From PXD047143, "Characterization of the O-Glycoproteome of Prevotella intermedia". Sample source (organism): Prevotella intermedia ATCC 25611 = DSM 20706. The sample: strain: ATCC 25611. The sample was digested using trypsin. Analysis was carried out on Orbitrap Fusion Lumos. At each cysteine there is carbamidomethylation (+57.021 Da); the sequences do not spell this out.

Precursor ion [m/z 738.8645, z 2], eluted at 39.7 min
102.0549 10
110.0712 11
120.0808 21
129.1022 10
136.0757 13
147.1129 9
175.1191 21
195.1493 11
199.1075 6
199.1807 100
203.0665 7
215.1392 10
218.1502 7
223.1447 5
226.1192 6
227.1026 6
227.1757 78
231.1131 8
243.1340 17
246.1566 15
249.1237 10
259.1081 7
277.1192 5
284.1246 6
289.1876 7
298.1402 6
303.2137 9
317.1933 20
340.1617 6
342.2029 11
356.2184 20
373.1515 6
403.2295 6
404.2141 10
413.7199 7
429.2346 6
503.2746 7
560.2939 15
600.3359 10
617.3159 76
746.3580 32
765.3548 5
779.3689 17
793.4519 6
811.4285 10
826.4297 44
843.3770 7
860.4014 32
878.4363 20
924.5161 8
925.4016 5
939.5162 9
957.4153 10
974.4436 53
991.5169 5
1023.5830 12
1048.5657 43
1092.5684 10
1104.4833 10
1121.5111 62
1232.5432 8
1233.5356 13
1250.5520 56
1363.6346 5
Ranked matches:
1) LLEFNNEGGWAAR - confident
Mods: none | Chemical formula: C66H97N19O20 | Theoretical neutral mass: 1475.7157 Da | Explained intensity: 56% | Cleavages seen: 10 of 12 | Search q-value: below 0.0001 | Stretches of unproven order: F4-N6
What each peak is:
102.0549  E immonium
120.0808  F immonium
175.1191  y1
199.1807  a2
215.1392  internal LE-CO
227.1757  b2
243.1340  internal LE
246.1566  y2
249.1237  internal EF-CO
259.1081  internal EF-H2O
277.1192  internal EF
317.1933  y3
356.2184  b3
503.2746  y4
560.2939  y5
617.3159  y6
746.3580  y7
1104.4833  y10-NH3
1121.5111  y10
1232.5432  y11-H2O
1233.5356  y11-NH3
1250.5520  y11
1363.6346  y12
Probable second peptide in the scan: LGEHNIDVLEGNEQFINAAK/3 at m/z 737.71, with y1 147.1129, y2 218.1502, y3 289.1876, y4 403.2295, b7 779.3689, b8 878.4363, b9 991.5169